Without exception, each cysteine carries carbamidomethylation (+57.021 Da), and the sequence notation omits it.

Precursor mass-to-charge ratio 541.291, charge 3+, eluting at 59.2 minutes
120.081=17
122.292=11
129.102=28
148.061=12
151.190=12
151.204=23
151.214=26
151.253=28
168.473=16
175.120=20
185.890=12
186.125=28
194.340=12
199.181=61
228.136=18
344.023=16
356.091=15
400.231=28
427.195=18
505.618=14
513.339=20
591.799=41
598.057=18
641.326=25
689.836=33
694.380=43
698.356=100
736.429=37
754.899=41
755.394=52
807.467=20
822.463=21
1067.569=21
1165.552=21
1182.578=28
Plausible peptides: {"ILNVDNMKQMIFR": 0.99}
Bond coverage: 8 of 12; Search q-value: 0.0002; Taxon: Homo sapiens; Precursor neutral mass: 1620.851 Da
Interpreted peaks:
120.081: Imm-F
175.120: y1+
199.181: a2+
228.136: internal-LN
591.799: y9++
641.326: y10++
689.836: y11-NH3++
694.380: y5+
698.356: y11++
754.899: y12++
755.394: y12++ isotope
822.463: y6+
1067.569: y8+
1165.552: y9-NH3+
1182.578: y9+

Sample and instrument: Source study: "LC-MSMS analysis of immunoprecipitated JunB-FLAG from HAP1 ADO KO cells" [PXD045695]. The biological material was derived from Homo sapiens. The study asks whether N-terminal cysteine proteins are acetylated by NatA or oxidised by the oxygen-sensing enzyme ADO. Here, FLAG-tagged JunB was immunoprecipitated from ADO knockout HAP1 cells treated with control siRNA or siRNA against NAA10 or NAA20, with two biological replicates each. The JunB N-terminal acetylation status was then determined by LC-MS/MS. Experimental condition: strain: HAP1; material: cells; genotype: ADO knockout, transfected with JUNB-FLAG plasmid; health: chronic myelogenous leukemia derived cell line; treatment: non-targeting control siRNA; dose: 25 nM siRNA; medium: IMDM; extract: JUNB-FLAG immunoprecipitation (Flag-Trap), Arg-C digest. The mass spectrometer used was Orbitrap Eclipse, with HCD as the fragmentation method.